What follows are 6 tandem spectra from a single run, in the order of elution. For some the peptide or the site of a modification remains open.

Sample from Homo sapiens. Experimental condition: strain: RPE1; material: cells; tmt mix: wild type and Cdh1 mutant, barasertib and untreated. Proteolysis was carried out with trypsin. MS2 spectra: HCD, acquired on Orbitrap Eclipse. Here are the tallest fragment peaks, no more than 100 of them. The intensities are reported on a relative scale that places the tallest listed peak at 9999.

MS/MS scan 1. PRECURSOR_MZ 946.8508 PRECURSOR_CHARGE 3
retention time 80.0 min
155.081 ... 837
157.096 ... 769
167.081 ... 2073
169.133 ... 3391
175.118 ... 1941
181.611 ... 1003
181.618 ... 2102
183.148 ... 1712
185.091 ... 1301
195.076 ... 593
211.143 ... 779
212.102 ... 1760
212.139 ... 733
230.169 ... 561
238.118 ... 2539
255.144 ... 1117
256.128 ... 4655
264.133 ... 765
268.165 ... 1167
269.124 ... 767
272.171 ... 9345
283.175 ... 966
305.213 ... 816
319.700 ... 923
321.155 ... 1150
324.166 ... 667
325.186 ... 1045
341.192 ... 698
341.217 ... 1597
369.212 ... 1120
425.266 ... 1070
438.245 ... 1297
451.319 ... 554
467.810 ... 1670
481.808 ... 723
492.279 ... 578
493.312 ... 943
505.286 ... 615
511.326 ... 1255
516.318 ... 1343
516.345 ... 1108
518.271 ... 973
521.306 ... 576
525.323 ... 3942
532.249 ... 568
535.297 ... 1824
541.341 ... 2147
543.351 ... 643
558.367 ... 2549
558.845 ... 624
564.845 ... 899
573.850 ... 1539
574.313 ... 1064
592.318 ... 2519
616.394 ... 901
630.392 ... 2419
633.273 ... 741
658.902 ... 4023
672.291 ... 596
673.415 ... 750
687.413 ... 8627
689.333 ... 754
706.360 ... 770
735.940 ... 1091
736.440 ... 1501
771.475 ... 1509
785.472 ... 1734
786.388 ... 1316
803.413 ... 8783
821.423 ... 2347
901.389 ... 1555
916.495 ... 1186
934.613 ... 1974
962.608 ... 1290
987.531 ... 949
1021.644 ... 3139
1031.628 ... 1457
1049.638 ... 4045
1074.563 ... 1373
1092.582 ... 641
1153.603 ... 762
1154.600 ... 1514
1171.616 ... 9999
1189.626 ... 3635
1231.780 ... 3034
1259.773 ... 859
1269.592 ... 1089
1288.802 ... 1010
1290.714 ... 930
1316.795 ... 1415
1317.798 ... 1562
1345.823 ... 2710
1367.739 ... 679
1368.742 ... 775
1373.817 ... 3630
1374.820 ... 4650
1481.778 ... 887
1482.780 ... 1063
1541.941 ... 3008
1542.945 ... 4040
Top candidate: [TMTpro]-PRPPPLSPLGGPVPSALPNGPPS[Phospho]PR (prob. 0.99)
Explained intensity: 75%; Cleavages seen: 14 of 24; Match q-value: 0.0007; Measured neutral mass: 2837.531 Da
Fragment annotation: y12-98 (1171.616); y2 (272.171); y8-98 (803.413); b11^2 (687.413); int. PSA (256.128); b11 iso1 (1374.820); b7 (1049.638); b10^2 (658.902); b7^2 (525.323); b11 (1373.817); a7 (1021.644); a9 (1231.780); a11 (1345.823); b2 (558.367); int. PSA-18 (238.118); y6-98 (592.318); b9^2 (630.392); b2-17 (541.341); int. SP-18 (167.081); a6 (934.613); y1 (175.118); y5-98 (535.297); int. PN (212.102); b13^2 (785.472); int. PL-28 (183.148); b10 iso1 (1317.798); y8 (901.389); b8^2 (573.850); b12^2 iso1 (736.440); b7-18 (1031.628); b10 (1316.795); y11-98 (1074.563); b7-18^2 (516.318); int. SP (185.091); y4-98 (438.245); b6 (962.608); y9-98 (916.495); int. PLG (268.165); int. PSAL (369.212); y2-17 (255.144); b12^2 (735.940); y12 (1269.592); b5^2 (425.266); y16-98 iso1 (1482.780); int. LPN (325.186); a10 (1288.802); y10-98 (987.531); b3-17^2 (319.700); b8-18^2 (564.845); y16-98 (1481.778); b9 (1259.773); int. GP (155.081); intact tag (305.213); int. PL (211.143); y14-98 iso1 (1368.742); y7-98 (706.360); int. SP-28 (157.096); int. PNG (269.124); y5 (633.273); b6^2 (481.808); y3-98 (341.192); y14-98 (1367.739); y6-18 (672.291); int. PPPLS (492.279); int. PLGGPV (521.306)

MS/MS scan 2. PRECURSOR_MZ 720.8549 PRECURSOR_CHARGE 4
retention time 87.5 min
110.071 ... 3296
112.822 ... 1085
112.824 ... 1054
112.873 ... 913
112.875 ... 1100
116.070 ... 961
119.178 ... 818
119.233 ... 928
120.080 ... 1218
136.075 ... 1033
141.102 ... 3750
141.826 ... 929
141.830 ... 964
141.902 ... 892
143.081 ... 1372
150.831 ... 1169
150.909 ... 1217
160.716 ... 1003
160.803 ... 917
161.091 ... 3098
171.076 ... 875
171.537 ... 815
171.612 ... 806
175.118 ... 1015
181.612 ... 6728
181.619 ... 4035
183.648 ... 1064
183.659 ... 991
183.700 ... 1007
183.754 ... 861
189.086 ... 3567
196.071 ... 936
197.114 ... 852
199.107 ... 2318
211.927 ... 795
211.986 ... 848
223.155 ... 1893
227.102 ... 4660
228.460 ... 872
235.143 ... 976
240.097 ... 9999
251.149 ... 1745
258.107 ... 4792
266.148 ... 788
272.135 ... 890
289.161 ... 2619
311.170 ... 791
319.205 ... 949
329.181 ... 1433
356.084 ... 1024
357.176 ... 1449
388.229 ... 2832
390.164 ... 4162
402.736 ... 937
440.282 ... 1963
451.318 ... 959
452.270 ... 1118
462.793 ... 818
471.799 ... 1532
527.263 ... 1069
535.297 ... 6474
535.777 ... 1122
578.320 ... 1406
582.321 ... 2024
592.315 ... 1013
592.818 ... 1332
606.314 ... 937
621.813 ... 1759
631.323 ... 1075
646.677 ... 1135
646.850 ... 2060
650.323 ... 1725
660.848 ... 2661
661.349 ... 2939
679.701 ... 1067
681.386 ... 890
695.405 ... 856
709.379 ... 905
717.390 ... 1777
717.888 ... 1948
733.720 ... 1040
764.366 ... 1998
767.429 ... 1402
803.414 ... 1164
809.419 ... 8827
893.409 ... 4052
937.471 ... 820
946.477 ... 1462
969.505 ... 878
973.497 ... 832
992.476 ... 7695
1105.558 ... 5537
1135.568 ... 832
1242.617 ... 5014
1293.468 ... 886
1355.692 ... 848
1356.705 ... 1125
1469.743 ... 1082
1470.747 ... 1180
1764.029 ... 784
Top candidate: [TMTpro]-TSS[Phospho]VPEYVYNLHLVENDFVGGR via the M+1 peak (prob. 0.40) / [TMTpro]-TS[Phospho]SVPEYVYNLHLVENDFVGGR via the M+1 peak (prob. 0.35) / [TMTpro]-TSSVPEY[Phospho]VYNLHLVENDFVGGR via the M+1 peak (prob. 0.15) / [TMTpro]-T[Phospho]SSVPEYVYNLHLVENDFVGGR via the M+1 peak (prob. 0.05)
Measured neutral mass: 2879.390 Da (M+1 peak)
Fragment annotation (top candidate): y9 (992.476); y5 (535.297); y10 (1105.558); y11 (1242.617); int. PEY (390.164); y8 (893.409); imm(H) (110.071); y4 (388.229); y3 (289.161); y7 (764.366); y11^2 (621.813); y6 (650.323); imm(F) (120.080); y13 iso1 (1470.747); y12 iso1 (1356.705); y13 (1469.743); imm(Y) (136.075); y1 (175.118); y3-17 (272.135); y12 (1355.692)

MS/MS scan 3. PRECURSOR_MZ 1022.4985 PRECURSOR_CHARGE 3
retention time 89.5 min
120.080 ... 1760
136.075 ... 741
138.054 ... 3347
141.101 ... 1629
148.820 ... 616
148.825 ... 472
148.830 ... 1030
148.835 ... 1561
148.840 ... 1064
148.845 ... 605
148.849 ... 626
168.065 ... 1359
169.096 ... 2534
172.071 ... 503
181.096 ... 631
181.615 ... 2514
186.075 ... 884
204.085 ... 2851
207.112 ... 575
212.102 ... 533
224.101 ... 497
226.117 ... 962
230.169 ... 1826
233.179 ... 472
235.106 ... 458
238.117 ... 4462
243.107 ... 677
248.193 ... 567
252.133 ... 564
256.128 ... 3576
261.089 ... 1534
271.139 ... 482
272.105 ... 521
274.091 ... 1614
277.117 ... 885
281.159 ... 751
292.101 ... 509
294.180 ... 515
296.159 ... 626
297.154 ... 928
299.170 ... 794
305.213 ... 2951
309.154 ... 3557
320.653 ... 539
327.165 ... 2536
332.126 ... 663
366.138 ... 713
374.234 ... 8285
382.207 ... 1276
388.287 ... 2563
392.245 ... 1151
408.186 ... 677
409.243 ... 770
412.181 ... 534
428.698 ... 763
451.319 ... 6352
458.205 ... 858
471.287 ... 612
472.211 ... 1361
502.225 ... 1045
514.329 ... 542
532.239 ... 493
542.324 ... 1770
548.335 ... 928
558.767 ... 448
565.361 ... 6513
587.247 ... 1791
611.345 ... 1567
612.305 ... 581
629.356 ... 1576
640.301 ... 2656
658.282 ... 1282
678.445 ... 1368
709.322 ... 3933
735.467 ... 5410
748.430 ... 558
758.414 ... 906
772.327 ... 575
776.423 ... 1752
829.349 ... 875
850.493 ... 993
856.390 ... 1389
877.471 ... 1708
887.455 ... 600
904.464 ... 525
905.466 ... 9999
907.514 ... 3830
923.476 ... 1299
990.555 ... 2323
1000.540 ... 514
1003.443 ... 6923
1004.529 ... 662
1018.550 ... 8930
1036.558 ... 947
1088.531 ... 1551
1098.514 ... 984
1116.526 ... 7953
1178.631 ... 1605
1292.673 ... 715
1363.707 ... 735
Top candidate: [TMTpro]-S[Phospho]PASFEIPASAMEANGVDGDGLNK[TMTpro] (prob. 0.99)
Explained intensity: 62%; Cleavages seen: 13 of 23; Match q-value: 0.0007; Measured neutral mass: 3064.474 Da
Fragment annotation: b6-98 (905.466); b7-98 (1018.550); b7 (1116.526); b6 (1003.443); y2 (565.361); y1 (451.319); y4 (735.467); int. PAS-18 (238.117); b4-18 (709.322); y6 (907.514); int. PAS (256.128); intact tag (305.213); b3 (640.301); int. PASA (327.165); int. PA (169.096); int. PASAME (587.247); b3-98 (542.324); imm(F) (120.080); b5-98 (776.423); int. PA-28 (141.101); y9 (1178.631); b4-98 (629.356); a7 (1088.531); int. ME (261.089); b5-18 (856.390); y3 (678.445); b1 (472.211); y5 (850.493); b7-18 (1098.514); y2-17 (548.335); int. FE (277.117); int. PASAM (458.205); y11 (1363.707); y10 (1292.673); int. ANG (243.107); int. AME (332.126); y7-18 (1004.529); b2-98 (471.287); a3 (612.305); int. SF-28 (207.112); int. NG (172.071); int. PASFE (532.239); int. NGV (271.139); int. SF (235.106)

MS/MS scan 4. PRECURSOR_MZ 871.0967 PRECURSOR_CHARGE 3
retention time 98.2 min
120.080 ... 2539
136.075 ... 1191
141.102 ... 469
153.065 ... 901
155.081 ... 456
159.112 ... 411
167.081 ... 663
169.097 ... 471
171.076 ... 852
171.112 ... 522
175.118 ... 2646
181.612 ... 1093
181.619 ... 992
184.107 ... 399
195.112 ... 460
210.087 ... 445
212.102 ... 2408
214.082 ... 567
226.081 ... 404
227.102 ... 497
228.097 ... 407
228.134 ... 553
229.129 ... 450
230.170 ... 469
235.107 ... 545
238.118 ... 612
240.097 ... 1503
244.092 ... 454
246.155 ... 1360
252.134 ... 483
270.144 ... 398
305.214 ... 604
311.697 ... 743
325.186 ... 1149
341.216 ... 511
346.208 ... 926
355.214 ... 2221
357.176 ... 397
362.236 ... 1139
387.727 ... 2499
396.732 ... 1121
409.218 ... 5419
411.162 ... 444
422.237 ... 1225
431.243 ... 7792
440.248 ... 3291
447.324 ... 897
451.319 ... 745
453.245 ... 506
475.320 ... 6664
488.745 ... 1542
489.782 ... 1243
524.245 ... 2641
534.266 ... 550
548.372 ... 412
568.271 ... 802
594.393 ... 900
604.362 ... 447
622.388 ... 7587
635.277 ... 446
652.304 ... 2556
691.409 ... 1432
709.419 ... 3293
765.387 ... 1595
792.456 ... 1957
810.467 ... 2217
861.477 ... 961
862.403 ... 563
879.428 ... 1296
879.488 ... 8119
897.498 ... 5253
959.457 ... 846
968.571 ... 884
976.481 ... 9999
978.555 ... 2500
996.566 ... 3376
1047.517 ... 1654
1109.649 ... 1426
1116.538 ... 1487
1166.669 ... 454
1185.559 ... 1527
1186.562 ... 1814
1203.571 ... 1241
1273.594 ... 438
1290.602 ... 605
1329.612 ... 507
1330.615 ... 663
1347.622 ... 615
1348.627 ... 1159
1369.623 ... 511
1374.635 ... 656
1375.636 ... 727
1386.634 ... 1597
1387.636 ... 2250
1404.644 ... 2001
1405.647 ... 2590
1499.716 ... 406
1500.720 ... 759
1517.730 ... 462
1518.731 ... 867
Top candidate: [TMTpro]-GLFSTSVLGGSSS[Phospho]APNLQDYAR (prob. 0.90) / [TMTpro]-GLFSTSVLGGSS[Phospho]SAPNLQDYAR (prob. 0.05)
Explained intensity: 67%; Cleavages seen: 18 of 21; Measured neutral mass: 2610.268 Da
Fragment annotation (top candidate): y8 (976.481); b6-18 (879.488); b3 (622.388); b2 (475.320); y3 (409.218); b6 (897.498); b7 (996.566); b4 (709.419); y1 (175.118); y4 (524.245); y14-98 iso1 (1405.647); y5 (652.304); imm(F) (120.080); b7-18 (978.555); int. PN (212.102); b5 (810.467); y14-98 (1404.644); b5-18 (792.456); y9 (1047.517); y6 (765.387); y8^2 (488.745); y10-98 (1116.538); b4-18 (691.409); b8 (1109.649); y2 (246.155); y7 (879.428); y11-98 (1203.571); imm(Y) (136.075); int. PNL (325.186); b1 (362.236); a3 (594.393); a2 (447.324); a7 (968.571); y8-17 (959.457); int. PNLQD (568.271); y13-98 (1347.622); y12-98 (1290.602); intact tag (305.214); y7-17 (862.403); int. NL (228.134); int. FS (235.107); int. LG (171.112); int. PNLQ (453.245); int. AP (169.097); int. AP-28 (141.102); y15-98 (1517.730); b9 (1166.669); int. QD (244.092); y2-17 (229.129); y5-17 (635.277); int. PN-28 (184.107); int. LQD (357.176)

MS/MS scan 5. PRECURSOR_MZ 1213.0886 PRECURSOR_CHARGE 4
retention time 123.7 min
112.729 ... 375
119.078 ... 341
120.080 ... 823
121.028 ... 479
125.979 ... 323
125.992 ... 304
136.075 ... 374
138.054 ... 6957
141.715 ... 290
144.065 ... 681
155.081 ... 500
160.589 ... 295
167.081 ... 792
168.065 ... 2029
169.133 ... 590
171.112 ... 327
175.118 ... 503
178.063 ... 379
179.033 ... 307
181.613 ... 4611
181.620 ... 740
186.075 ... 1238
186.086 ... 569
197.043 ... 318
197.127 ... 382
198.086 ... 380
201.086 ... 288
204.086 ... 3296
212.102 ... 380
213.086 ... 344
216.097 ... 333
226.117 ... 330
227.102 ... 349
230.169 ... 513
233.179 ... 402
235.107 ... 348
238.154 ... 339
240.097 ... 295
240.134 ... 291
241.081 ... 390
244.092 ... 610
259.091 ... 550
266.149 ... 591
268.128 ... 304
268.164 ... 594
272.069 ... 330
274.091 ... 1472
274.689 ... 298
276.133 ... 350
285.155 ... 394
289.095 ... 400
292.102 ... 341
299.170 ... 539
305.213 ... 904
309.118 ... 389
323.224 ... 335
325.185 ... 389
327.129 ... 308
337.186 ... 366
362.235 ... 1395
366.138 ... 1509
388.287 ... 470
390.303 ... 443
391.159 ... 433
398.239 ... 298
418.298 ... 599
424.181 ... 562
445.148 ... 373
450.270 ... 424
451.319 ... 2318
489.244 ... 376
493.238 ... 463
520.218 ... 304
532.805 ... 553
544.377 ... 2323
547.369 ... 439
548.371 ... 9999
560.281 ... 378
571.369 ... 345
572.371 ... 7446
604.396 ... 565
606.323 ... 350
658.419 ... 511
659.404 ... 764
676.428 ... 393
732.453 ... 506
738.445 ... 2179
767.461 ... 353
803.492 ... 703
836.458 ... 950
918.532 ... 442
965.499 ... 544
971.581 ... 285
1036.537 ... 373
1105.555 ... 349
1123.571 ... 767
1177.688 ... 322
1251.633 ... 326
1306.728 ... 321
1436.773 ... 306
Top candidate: [TMTpro]-GPLPS[Phospho]PTAGLEESSGQGPSS[Phospho]PVALLGQVQDFQQSAEC[Carbamidomethyl]QPK[TMTpro] via the M+2 peak (prob. 0.50) / [TMTpro]-GPLPS[Phospho]PTAGLEES[Phospho]SGQGPSSPVALLGQVQDFQQSAEC[Carbamidomethyl]QPK[TMTpro] via the M+2 peak (prob. 0.10) / [TMTpro]-GPLPS[Phospho]PTAGLEESS[Phospho]GQGPSSPVALLGQVQDFQQSAEC[Carbamidomethyl]QPK[TMTpro] via the M+2 peak (prob. 0.10) / [TMTpro]-GPLPS[Phospho]PTAGLEESSGQGPS[Phospho]SPVALLGQVQDFQQSAEC[Carbamidomethyl]QPK[TMTpro] via the M+2 peak (prob. 0.10) / other (prob. 0.20)
Measured neutral mass: 4848.325 Da (M+2 peak)
Fragment annotation (top candidate): y2 (548.371); b3 (572.371); a3 (544.377); y1 (451.319); b5-98 (738.445); b1 (362.235); y4 (836.458); intact tag (305.213); imm(F) (120.080); y7 (1123.571); y3-17 (659.404); int. PVA (268.164); y5 (965.499); int. LGQ (299.170); y3-18 (658.419); int. QDF (391.159); int. GQV (285.155); y3 (676.428); y6 (1036.537); b8 (1105.555); y8 (1251.633); b10-98 (1177.688); b11-98 (1306.728); y2^2 (274.689); int. LGQV (398.239)

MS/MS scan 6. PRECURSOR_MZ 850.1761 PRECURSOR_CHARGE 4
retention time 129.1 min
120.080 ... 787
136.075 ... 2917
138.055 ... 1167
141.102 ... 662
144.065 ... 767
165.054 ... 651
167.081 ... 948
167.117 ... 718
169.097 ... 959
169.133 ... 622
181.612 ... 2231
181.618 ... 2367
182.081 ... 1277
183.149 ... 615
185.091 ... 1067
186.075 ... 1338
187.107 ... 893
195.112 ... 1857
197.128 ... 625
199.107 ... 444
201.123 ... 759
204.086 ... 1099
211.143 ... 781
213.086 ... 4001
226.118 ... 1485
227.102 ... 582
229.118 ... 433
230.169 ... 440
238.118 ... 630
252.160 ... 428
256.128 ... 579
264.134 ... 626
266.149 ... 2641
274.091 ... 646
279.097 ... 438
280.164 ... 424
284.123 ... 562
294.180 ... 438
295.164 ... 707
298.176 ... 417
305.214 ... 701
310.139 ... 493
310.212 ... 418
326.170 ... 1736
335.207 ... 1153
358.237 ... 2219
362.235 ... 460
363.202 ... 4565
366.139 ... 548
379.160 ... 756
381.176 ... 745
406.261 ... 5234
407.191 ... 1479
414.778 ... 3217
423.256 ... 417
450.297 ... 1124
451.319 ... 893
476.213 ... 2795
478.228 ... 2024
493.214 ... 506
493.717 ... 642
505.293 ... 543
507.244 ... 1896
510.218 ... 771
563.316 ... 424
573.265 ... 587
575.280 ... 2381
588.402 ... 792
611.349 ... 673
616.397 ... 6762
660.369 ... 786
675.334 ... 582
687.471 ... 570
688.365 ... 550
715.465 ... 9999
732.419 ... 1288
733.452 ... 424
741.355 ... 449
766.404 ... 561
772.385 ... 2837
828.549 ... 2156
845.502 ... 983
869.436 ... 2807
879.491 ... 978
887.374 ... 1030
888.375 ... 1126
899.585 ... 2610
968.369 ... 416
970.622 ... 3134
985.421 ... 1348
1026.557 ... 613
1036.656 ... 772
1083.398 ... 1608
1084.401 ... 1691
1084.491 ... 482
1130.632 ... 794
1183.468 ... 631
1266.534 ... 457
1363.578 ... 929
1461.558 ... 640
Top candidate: [TMTpro]-TPLVLAAPPPDSPPAEDVY[Phospho]DVPPPAPDLY (prob. 0.60) / [TMTpro]-TPLVLAAPPPDS[Phospho]PPAEDVYDVPPPAPDLY (prob. 0.30)
Measured neutral mass: 3396.675 Da
Fragment annotation (top candidate): b4 (715.465); b3 (616.397); b1 (406.261); int. APPP (363.202); b7 (970.622); imm(Y) (136.075); y7 (772.385); y8 (869.436); int. APP (266.149); b6 (899.585); int. PPPAPD (575.280); b5 (828.549); int. PPAPD (478.228); y4 (507.244); int. PDL (326.170); int. PPPD (407.191); y1 (182.081); a3 (588.402); int. PPAED (510.218); int. PAPD (381.176); y2 (295.164); intact tag (305.214); y6 (675.334); a4 (687.471); int. APD (284.123); int. PPD (310.139); int. VPP (294.180); int. PLV (310.212)